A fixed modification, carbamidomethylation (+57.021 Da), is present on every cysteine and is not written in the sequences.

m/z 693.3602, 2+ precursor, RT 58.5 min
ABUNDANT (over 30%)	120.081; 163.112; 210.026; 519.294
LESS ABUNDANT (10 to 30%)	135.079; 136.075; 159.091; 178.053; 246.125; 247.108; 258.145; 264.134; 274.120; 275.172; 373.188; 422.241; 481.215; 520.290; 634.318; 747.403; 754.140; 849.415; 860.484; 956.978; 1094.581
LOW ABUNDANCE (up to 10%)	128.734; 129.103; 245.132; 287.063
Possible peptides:
1) QYSFILDPFQK [firm]
Formula: C67H96N14O18 | Bond coverage: 7 of 10 | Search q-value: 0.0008 | Observed mass: 1384.706 Da | Residues whose order the peaks leave open: Q1-Y2, S3-F4, Q10-K11
Peak labels: Imm-F at 120.081; y1-H2O at 129.103; Imm-Y at 136.075; y2-NH3 at 258.145; a2 at 264.134; b2-H2O at 274.120; y2 at 275.172; internal PFQ at 373.188; y3 at 422.241; y4 at 519.294; y5 at 634.318; y6 at 747.403; b7-H2O at 849.415; y7 at 860.484; y9 at 1094.581

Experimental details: Digestion protease: trypsin. Instrument: Q Exactive, HCD.